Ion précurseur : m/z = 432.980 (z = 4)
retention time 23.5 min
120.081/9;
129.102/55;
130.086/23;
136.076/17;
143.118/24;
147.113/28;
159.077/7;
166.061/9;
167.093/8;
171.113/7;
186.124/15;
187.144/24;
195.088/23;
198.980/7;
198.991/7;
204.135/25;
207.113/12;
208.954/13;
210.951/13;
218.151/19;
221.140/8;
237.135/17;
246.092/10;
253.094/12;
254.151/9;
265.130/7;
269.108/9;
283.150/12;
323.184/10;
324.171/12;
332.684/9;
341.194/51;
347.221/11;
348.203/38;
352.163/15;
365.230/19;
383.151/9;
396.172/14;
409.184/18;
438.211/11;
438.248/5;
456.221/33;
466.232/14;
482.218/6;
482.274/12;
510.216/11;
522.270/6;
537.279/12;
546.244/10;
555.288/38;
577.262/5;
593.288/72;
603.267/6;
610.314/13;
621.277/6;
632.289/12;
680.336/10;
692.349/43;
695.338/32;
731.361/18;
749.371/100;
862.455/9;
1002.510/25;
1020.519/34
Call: KVHMNVGTIGHVDHGK (very high)
Molecular formula: C74H121N25O21S; Matched intensity: 73%; Specificity: one end was not made by the enzyme; Order taken from the database: K1-H3, M4-N5, G7-T8
Annotation:
m/z 749.371: y7+
m/z 593.288: b5-NH3+
m/z 129.102: y1-H2O+
m/z 341.194: y3+
m/z 692.349: y6+
m/z 555.288: y5+
m/z 348.203: b3-NH3+
m/z 1020.519: y10+
m/z 456.221: y4+
m/z 147.113: y1+
m/z 1002.510: y10-H2O+
m/z 204.135: y2+
m/z 143.118: internal IG-CO
m/z 195.088: internal GH
m/z 130.086: y1-NH3+
m/z 365.230: b3+
m/z 409.184: internal GHVD
m/z 731.361: y7-H2O+
m/z 237.135: b6+++
m/z 186.124: y2-H2O+
m/z 352.163: internal HVD
m/z 610.314: b5+
m/z 324.171: y3-NH3+
m/z 537.279: y5-H2O+
m/z 253.094: internal DH
m/z 347.221: b3-H2O+
m/z 438.211: y4-H2O+
m/z 323.184: y3-H2O+
m/z 246.092: internal MN
m/z 383.151: internal HMN
m/z 862.455: y8+
m/z 269.108: internal HM
m/z 167.093: internal GH-CO
m/z 171.113: internal IG
m/z 159.077: internal GT
m/z 482.218: internal VHMN

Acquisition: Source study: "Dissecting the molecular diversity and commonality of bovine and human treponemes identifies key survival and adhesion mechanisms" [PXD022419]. Sample conditions: organism: Treponema phagedenis; material: cell pellet. Digestion: trypsin. Measurements were performed with Q Exactive as the instrument.